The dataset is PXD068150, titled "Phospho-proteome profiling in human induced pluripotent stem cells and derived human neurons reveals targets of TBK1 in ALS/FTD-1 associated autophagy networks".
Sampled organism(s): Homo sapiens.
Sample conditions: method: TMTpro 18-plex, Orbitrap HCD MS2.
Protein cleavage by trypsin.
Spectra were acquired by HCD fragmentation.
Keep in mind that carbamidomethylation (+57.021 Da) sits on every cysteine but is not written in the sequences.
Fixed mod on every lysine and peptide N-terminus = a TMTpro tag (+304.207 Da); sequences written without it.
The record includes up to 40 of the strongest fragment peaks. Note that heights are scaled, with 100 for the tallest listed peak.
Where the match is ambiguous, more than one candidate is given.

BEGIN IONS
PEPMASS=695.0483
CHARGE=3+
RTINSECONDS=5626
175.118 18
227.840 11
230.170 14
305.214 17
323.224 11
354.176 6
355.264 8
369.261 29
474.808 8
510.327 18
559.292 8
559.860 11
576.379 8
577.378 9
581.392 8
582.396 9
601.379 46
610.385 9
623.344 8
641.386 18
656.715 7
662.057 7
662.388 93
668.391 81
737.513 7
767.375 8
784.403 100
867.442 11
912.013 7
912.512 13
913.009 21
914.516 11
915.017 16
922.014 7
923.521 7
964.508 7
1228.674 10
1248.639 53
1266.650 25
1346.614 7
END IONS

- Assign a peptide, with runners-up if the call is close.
  KPGGAVT[Phospho]PQQQQR
Probability correct: 99%
Other contenders: nothing close

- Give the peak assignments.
  784.40 [y6]; 662.39 [precursor-H3PO4+++]; 1248.64 [y12-H3PO4]; 601.38 [b7-H3PO4++]; 369.26 [b1++]; 175.12 [y1]; 510.33 [b5++]; 305.21 [cleaved tag]; 867.44 [y7-H3PO4]; 559.86 [b6++]; 767.38 [y6-NH3]; 474.81 [b4++]; 559.29 [y4]; 737.51 [b1]; 1346.61 [y12]; 354.18 [int. PQQ]

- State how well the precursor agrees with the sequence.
  Calc. m/z 695.0484, error -0.1 ppm.

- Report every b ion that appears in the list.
  b1, b4, b5 and b6.